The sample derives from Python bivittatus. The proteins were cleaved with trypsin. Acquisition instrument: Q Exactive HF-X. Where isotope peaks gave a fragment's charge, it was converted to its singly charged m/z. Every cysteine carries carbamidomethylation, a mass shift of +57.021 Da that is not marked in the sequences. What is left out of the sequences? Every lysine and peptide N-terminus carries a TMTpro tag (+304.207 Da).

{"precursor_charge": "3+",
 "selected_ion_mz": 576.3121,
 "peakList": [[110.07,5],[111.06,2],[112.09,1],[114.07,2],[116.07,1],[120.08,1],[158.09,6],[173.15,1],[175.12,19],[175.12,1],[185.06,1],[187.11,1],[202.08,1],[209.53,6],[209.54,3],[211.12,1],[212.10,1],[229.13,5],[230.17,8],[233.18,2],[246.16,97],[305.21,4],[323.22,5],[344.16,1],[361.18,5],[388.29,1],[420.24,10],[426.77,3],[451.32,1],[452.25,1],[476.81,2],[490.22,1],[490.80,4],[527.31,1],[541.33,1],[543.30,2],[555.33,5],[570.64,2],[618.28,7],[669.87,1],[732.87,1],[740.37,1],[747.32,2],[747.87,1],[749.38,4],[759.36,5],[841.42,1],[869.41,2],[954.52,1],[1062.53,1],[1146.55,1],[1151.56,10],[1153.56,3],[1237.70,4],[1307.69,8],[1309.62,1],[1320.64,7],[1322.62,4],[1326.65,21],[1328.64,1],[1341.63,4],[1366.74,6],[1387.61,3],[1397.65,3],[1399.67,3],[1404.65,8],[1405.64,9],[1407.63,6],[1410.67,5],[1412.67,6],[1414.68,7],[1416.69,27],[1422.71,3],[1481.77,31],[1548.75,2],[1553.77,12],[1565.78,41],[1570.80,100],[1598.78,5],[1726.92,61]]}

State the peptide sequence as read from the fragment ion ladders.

For the precursor at m/z 576.3121 in charge state 3+, the neutral mass is 1725.914 Da.

y ladder, starting at 19.018 for water plus a proton, read from the C-terminus:
y1 175.12: +156.10 = R
y2 246.16: +71.04 = A
y3 361.18: +115.02 = D
y4 490.22: +129.04 = E
y5 618.28: +128.06 = Q
y6 747.32: +129.04 = E
y8 1307.69: +560.37 = a gap, perhaps K(+304.21) + Q
From the last y ion to the intact peptide (MH+): 419.23 = D with the terminal +304.21

From the N-terminus, the b series, with one proton (1.007) as its origin:
b1 420.24: +419.23 = D with the terminal +304.21
b ion 1237.70: +817.46 = a gap (residues unknown)
b ion 1366.74: +129.04 = E
b ion 1481.77: +115.03 = D
Between the last b ion and the whole peptide (MH+ - H2O): 227.14 = a gap, perhaps A + R, or L/I + N, or Q + V

These steps get as far as D[560.37]EQEDAR, leaving the gaps open.

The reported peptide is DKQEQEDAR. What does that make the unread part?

560.37 Da is K[TMTpro]Q, whose residues add up to 560.361.
Whole peptide: calculated 1725.914 Da, measured 1725.914.

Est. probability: 99%
Interpreted peaks: 175.12 y1; 246.16 y2; 361.18 y3; 490.22 y4; 618.28 y5; 747.32 y6; 1307.69 y8; 420.24 b1; 426.77 b2^2+; 490.80 b3^2+; 555.33 b4^2+; 1237.70 b5; 1366.74 b6; 1481.77 b7; 158.09 y1-NH3; 229.13 y2-NH3; 344.16 y3-NH3; 732.87 b7-NH3^2+; 570.64 parent-NH3^3+; 1726.92 parent; 112.09 R-NH3 immonium; 305.21 cleaved tag